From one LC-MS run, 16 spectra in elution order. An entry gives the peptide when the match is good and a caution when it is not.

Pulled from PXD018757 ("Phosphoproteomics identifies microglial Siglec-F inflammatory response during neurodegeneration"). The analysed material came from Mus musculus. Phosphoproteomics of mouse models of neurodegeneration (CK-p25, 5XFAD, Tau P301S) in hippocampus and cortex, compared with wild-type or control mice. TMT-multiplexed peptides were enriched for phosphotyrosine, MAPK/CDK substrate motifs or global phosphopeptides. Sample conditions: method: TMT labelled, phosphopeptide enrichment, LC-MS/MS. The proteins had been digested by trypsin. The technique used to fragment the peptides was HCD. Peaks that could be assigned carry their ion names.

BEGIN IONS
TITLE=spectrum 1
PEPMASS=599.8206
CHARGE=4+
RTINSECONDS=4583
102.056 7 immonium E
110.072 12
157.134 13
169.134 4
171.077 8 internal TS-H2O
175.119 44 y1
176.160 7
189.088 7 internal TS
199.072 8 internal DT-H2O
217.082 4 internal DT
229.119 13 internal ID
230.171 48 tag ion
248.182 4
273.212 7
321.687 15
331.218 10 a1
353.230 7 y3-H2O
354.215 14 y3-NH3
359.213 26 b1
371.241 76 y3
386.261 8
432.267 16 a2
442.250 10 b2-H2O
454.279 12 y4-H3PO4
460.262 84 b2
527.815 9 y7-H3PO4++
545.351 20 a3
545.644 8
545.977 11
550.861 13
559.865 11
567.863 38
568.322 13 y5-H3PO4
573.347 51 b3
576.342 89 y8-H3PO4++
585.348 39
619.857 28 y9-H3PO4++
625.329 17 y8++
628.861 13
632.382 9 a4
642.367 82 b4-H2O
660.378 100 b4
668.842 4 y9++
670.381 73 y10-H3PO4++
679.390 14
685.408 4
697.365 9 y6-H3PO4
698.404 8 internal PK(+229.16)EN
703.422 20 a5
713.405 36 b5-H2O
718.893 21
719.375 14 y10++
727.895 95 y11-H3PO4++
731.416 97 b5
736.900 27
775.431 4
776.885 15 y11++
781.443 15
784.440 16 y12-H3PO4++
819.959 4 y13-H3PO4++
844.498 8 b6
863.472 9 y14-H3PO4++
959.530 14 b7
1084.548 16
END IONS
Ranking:
- (+229.16)-ETISAIDTSPK(+229.16)ENT(+79.97)PVR [firm]
Chemical formula: C94[13C]8H173N24[15N]2O37P
From protein: Protein shisa-6 (Shisa6, Q3UH99)

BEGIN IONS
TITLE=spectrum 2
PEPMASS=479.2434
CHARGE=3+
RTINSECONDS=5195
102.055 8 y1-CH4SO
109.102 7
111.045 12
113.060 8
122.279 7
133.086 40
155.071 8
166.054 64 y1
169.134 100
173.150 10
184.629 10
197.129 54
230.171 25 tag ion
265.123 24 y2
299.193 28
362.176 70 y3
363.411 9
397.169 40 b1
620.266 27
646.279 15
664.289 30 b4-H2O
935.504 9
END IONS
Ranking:
- (+229.16)-S(+79.97)PTSPVPVPVM(+15.99) [good]
Chemical formula: C58[13C]4H104N12[15N]O21PS
From protein: Protein kinase C gamma type (Prkcg, P63318)

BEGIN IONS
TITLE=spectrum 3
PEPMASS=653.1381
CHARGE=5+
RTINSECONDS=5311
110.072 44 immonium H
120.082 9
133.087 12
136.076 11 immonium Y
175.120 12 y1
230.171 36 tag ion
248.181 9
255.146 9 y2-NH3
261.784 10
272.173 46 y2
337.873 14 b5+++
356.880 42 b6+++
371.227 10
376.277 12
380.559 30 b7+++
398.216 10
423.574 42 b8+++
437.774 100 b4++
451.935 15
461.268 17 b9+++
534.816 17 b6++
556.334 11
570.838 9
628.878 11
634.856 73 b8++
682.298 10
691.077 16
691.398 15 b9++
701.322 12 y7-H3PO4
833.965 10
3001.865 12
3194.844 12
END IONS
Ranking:
- (+229.16)-AK(+229.16)TDHGAEIVYK(+229.16)S(+79.97)PVVSGDTS(+79.97)PR [fair]
- (+229.16)-AK(+229.16)TDHGAEIVYK(+229.16)S(+79.97)PVVS(+79.97)GDTSPR [speculative]
- (+229.16)-AK(+229.16)TDHGAEIVY(+79.97)K(+229.16)SPVVSGDTS(+79.97)PR [speculative]
- (+229.16)-AK(+229.16)TDHGAEIVYK(+229.16)S(+79.97)PVVSGDT(+79.97)SPR [speculative]
From protein: Microtubule-associated protein tau (Mapt, P10637)

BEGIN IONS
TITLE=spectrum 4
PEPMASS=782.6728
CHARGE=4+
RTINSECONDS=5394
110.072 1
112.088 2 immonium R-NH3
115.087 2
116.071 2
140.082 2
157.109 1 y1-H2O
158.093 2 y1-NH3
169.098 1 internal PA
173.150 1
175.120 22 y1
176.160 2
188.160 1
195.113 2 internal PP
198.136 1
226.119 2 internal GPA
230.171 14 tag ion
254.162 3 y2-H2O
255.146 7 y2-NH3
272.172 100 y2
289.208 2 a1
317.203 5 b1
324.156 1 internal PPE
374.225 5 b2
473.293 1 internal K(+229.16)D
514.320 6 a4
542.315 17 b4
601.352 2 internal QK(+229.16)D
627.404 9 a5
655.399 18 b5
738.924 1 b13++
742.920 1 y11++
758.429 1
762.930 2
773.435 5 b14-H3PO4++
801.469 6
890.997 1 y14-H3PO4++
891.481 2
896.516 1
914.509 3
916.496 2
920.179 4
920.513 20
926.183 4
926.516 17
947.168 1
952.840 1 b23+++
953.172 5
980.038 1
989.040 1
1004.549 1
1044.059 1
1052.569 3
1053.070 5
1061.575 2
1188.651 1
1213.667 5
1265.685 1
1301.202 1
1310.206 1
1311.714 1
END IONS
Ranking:
- (+229.16)-SGPALPPEGTLARS(+79.97)PSIDSIQK(+229.16)DPR [good]
Chemical formula: C127[13C]8H226N35[15N]2O45P
From protein: Catenin delta-2 (Ctnnd2, O35927)

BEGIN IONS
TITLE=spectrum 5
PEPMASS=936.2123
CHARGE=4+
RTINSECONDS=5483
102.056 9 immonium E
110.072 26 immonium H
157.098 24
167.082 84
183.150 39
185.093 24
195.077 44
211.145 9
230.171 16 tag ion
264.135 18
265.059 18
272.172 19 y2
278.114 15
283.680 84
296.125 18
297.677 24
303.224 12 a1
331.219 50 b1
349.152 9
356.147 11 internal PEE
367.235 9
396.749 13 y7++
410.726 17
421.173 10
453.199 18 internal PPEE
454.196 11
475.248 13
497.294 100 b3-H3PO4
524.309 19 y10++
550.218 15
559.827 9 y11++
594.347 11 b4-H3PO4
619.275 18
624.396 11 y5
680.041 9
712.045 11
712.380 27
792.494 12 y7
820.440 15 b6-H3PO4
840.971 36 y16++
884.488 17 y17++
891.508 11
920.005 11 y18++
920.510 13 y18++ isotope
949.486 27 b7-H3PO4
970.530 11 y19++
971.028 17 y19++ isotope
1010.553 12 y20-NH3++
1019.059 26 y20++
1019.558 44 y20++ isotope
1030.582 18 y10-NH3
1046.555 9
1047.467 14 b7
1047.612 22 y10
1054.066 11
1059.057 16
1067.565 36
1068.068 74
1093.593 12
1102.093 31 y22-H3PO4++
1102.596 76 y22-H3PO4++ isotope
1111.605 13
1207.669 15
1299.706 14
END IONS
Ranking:
- (+229.16)-TPS(+79.97)PPEEPSPLPS(+79.97)PTASPNHTLAPASPAPVRPR [fair]
- (+229.16)-TPS(+79.97)PPEEPS(+79.97)PLPSPTASPNHTLAPASPAPVRPR [speculative]

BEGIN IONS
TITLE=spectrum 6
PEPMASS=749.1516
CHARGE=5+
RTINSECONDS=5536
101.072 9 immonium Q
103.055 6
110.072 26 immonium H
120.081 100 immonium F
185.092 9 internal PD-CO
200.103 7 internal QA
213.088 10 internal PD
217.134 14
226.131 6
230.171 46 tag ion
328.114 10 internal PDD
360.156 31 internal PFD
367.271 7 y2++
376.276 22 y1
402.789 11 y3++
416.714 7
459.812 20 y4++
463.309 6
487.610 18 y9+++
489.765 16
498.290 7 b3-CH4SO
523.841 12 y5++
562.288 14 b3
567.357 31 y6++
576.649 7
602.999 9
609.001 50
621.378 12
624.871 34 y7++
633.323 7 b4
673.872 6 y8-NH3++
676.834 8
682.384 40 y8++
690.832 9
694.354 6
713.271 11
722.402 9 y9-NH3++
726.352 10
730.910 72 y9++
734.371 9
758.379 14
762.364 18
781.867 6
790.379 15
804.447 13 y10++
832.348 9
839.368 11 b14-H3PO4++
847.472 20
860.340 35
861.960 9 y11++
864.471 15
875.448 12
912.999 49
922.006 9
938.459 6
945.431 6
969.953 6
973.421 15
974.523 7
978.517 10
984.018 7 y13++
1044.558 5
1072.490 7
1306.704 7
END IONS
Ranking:
- (+229.16)-M(+15.99)GQAGS(+79.97)TIS(+79.97)NSHAQPFDFPDDSQNAK(+229.16)K(+229.16) [speculative]
- (+229.16)-M(+15.99)GQAGS(+79.97)TISNS(+79.97)HAQPFDFPDDSQNAK(+229.16)K(+229.16) [speculative]
- (+229.16)-M(+15.99)GQAGS(+79.97)T(+79.97)ISNSHAQPFDFPDDSQNAK(+229.16)K(+229.16) [speculative]
- (+229.16)-M(+15.99)GQAGST(+79.97)ISNS(+79.97)HAQPFDFPDDSQNAK(+229.16)K(+229.16) [speculative]
From protein: Gap junction alpha-1 protein (Gja1, P23242)

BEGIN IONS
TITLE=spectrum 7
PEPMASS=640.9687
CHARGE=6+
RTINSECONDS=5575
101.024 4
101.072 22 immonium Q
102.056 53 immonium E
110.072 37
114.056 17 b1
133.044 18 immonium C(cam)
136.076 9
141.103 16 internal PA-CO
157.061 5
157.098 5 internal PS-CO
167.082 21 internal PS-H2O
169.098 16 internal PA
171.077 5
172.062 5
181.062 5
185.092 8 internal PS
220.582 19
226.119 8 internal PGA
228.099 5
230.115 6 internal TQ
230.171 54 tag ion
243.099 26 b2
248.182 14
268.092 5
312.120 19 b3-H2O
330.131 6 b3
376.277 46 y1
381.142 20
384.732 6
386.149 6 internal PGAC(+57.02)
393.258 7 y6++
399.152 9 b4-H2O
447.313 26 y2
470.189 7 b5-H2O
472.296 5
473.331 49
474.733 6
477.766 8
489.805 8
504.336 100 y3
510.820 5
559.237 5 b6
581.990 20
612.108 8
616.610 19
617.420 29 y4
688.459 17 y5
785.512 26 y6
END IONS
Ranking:
- (+42.01)-AESSAATQS(+79.97)PSVSSSSSGAEPSALGGGGGSPGAC(+57.02)PALGAK(+229.16) [tentative]
- (+42.01)-AESSAAT(+79.97)QSPSVSSSSSGAEPSALGGGGGSPGAC(+57.02)PALGAK(+229.16) [speculative]
- (+42.01)-AESSAATQSPSVSSSSSGAEPSALGGGGGS(+79.97)PGAC(+57.02)PALGAK(+229.16) [speculative]

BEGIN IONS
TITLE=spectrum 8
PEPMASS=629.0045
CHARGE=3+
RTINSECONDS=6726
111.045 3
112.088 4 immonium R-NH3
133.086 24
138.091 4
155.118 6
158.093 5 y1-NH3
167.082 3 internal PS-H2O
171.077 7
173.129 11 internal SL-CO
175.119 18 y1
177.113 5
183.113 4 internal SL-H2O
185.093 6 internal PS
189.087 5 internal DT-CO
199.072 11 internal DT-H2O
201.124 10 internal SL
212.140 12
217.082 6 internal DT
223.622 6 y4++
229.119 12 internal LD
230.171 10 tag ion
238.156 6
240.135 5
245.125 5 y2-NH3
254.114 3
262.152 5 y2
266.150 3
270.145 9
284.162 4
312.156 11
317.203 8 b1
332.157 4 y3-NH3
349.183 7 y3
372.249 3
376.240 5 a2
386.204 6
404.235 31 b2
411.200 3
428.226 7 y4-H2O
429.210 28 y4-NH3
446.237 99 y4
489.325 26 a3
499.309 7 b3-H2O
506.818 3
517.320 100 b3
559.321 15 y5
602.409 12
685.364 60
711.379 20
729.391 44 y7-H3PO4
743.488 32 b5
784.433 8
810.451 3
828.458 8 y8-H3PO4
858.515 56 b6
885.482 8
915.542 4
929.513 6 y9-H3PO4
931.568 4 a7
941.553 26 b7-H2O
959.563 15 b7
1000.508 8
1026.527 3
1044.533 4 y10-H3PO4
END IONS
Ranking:
- (+229.16)-SSLLLDTVTS(+79.97)IPSSR [fair]
- (+229.16)-SSLLLDTVT(+79.97)SIPSSR [speculative]
From protein: Microtubule-associated protein 1A (Map1a, Q9QYR6)

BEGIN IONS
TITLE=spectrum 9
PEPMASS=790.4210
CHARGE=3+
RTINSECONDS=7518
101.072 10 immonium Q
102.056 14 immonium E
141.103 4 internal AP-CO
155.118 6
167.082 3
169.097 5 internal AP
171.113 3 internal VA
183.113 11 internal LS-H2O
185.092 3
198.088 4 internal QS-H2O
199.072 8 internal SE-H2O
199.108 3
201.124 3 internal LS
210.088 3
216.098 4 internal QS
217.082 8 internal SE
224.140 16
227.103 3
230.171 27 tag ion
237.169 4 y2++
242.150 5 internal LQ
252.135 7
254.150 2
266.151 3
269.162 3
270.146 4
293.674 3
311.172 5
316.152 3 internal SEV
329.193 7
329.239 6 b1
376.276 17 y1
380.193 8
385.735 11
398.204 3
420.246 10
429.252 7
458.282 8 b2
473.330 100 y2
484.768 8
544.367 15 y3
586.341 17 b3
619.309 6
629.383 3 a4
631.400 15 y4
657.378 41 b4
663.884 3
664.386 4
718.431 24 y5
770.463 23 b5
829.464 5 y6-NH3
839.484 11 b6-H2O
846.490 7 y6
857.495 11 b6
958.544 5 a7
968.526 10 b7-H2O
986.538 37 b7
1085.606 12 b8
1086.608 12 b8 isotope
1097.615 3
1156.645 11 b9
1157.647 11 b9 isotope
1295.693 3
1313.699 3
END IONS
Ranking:
- (+229.16)-VEQALSEVAS(+79.97)SLQSSAPK(+229.16) [tentative]
- (+229.16)-VEQALSEVASS(+79.97)LQSSAPK(+229.16) [tentative]
From protein: Tetratricopeptide repeat protein 7B (Ttc7b, E9Q6P5)

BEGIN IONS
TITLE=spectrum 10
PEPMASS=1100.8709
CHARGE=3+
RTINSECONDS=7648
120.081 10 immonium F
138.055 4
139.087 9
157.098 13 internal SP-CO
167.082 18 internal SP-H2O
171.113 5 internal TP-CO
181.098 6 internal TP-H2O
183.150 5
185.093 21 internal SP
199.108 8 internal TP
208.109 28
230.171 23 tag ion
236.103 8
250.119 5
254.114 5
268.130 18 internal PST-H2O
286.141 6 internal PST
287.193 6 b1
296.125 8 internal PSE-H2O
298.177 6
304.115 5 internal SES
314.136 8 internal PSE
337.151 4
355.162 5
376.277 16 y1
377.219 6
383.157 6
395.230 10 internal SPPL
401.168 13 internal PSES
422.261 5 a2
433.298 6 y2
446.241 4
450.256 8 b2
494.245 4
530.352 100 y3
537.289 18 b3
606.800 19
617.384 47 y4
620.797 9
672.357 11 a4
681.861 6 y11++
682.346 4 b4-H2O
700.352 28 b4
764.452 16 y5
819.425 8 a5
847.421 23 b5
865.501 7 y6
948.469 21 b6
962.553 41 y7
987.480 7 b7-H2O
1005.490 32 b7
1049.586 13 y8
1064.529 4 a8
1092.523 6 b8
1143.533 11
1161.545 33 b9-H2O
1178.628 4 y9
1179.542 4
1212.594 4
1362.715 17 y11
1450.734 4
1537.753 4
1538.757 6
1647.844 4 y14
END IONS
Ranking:
- (+229.16)-GYSYFTGSSPPLS(+79.97)PSTPSESPTFSPGK(+229.16) [tentative]
- (+229.16)-GYSYFTGSS(+79.97)PPLSPSTPSESPTFSPGK(+229.16) [speculative]
- (+229.16)-GYSYFTGSSPPLSPST(+79.97)PSESPTFSPGK(+229.16) [speculative]
From protein: Protein bassoon (Bsn, O88737)

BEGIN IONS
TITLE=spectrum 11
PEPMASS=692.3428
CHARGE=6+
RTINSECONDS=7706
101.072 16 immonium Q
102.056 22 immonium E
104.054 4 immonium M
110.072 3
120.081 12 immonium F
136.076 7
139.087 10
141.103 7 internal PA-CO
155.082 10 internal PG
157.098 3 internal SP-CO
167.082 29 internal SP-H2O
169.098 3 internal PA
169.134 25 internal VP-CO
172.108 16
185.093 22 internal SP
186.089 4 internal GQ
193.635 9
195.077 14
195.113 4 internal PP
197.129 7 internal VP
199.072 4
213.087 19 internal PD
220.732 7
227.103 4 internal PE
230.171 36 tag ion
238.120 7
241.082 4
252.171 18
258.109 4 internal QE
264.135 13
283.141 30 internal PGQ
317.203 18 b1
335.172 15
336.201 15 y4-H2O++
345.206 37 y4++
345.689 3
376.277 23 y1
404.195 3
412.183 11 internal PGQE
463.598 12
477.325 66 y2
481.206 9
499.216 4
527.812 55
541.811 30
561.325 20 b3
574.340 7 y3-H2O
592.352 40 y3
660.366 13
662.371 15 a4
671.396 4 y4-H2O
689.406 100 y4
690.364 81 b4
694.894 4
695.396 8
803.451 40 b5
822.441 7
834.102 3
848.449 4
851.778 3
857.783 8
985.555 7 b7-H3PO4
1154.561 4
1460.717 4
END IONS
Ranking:
- (+229.16)-SPFEIIS(+79.97)PPASPPEMTGQRVPSAPGQES(+79.97)PVPDTK(+229.16) [tentative]
- (+229.16)-SPFEIIS(+79.97)PPAS(+79.97)PPEMTGQRVPSAPGQESPVPDTK(+229.16) [speculative]
- (+229.16)-SPFEIIS(+79.97)PPASPPEMTGQRVPS(+79.97)APGQESPVPDTK(+229.16) [speculative]
From protein: Microtubule-associated protein 1A (Map1a, Q9QYR6)

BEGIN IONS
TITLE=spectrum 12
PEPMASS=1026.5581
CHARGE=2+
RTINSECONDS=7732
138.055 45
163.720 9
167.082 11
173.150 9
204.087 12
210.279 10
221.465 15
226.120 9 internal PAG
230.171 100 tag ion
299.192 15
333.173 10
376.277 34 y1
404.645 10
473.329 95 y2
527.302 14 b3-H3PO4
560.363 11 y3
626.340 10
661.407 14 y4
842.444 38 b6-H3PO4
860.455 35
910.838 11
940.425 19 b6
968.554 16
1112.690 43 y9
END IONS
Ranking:
- (+229.16)-S(+79.97)LDSLDPAGLLTSPK(+229.16) [good]
Chemical formula: C82[13C]8H153N18[15N]2O31P
From protein: Disks large-associated protein 1 (Dlgap1, Q9D415)

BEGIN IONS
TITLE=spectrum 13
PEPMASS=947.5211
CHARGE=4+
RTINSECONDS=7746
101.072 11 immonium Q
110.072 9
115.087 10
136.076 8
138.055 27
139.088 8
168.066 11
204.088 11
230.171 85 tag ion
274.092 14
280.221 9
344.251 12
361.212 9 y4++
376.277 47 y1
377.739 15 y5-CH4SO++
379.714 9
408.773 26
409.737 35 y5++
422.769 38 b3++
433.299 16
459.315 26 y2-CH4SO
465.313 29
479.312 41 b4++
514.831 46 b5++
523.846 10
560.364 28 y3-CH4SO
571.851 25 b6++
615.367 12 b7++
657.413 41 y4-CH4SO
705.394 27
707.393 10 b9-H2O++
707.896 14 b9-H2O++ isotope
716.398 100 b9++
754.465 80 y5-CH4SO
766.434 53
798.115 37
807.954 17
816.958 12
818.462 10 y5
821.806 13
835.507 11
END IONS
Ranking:
- (+229.16)-K(+229.16)QELANSSDVTLPDRPLS(+79.97)PPLTAPPTM(+15.99)K(+229.16) [tentative]
- (+229.16)-K(+229.16)QELANSSDVT(+79.97)LPDRPLSPPLTAPPTM(+15.99)K(+229.16) [speculative]
- (+229.16)-K(+229.16)QELANSSDVTLPDRPLSPPLT(+79.97)APPTM(+15.99)K(+229.16) [speculative]
- (+229.16)-K(+229.16)QELANSS(+79.97)DVTLPDRPLSPPLTAPPTM(+15.99)K(+229.16) [speculative]
From protein: Rap1 GTPase-activating protein 2 (Rap1gap2, Q5SVL6)

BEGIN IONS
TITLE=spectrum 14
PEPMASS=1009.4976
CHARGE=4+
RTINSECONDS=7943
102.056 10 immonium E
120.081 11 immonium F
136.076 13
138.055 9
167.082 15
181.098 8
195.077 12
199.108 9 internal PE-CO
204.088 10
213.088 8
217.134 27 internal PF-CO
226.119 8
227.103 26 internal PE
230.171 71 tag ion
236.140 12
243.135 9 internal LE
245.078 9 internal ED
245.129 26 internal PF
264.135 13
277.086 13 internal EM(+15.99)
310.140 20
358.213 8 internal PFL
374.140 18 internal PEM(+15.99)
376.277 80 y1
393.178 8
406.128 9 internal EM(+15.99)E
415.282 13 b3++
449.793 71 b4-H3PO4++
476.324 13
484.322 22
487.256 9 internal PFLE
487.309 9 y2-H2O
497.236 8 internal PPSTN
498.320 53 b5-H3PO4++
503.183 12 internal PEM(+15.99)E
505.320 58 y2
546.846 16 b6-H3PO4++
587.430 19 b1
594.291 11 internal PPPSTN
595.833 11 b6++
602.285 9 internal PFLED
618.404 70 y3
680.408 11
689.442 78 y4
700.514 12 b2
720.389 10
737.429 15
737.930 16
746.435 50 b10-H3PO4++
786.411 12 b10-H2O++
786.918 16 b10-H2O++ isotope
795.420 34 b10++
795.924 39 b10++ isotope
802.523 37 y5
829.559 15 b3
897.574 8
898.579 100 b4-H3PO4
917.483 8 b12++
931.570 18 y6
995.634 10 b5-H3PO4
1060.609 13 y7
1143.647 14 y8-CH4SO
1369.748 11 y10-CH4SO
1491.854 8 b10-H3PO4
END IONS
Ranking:
- (+229.16)-K(+229.16)LES(+79.97)PPPSTNPFLEDETT(+79.97)PEM(+15.99)EELALEK(+229.16) [fair]
- (+229.16)-K(+229.16)LES(+79.97)PPPSTNPFLEDET(+79.97)TPEM(+15.99)EELALEK(+229.16) [speculative]
From protein: Vacuolar protein sorting-associated protein 53 homolog (Vps53, Q8CCB4)

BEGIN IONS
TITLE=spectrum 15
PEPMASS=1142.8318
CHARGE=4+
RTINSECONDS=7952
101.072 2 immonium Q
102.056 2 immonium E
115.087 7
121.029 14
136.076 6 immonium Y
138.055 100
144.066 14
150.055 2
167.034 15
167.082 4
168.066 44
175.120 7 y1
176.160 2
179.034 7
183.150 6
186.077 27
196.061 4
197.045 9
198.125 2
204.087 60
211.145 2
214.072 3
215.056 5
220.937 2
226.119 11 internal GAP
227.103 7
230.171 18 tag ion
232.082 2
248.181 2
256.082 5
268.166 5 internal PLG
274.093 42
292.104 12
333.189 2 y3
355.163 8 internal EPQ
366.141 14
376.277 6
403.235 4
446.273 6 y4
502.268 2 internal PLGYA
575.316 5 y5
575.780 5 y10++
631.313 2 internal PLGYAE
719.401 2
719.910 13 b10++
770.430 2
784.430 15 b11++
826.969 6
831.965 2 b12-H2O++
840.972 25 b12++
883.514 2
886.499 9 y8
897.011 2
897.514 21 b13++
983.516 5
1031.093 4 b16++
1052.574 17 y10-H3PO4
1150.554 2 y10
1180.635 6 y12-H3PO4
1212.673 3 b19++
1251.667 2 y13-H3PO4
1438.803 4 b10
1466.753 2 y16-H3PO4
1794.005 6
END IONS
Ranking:
- (+229.16)-GVHK(+229.16)EGSLGDELLPLGYAEPEPQEGASAGAPS(+79.97)PTLELASR [good]
Chemical formula: C191[13C]8H318N49[15N]2O69P
From protein: BTB/POZ domain-containing protein KCTD12 (Kctd12, Q6WVG3)

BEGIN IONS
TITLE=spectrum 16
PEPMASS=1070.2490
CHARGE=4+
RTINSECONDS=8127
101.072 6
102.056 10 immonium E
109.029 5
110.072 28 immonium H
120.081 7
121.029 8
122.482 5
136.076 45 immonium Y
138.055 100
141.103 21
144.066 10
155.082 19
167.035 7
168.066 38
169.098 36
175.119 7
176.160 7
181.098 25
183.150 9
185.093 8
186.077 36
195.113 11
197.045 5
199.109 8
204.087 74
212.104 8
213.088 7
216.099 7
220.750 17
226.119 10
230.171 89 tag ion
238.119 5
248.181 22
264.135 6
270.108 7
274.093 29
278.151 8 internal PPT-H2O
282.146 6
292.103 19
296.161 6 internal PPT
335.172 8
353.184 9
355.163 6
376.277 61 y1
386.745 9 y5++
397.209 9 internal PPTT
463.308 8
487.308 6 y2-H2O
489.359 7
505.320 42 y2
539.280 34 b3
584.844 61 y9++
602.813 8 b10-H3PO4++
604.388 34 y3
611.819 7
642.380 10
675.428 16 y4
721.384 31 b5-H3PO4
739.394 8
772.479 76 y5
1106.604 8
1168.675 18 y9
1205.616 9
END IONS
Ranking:
- (+229.16)-GHDLS(+79.97)PLASDILTNTS(+79.97)GSM(+15.99)DEGDDYLPPTTPAVEK(+229.16) [speculative]
- (+229.16)-GHDLSPLAS(+79.97)DILTNTS(+79.97)GSM(+15.99)DEGDDYLPPTTPAVEK(+229.16) [speculative]
- (+229.16)-GHDLS(+79.97)PLASDILTNTSGS(+79.97)M(+15.99)DEGDDYLPPTTPAVEK(+229.16) [speculative]
- (+229.16)-GHDLSPLAS(+79.97)DILTNTSGS(+79.97)M(+15.99)DEGDDYLPPTTPAVEK(+229.16) [speculative]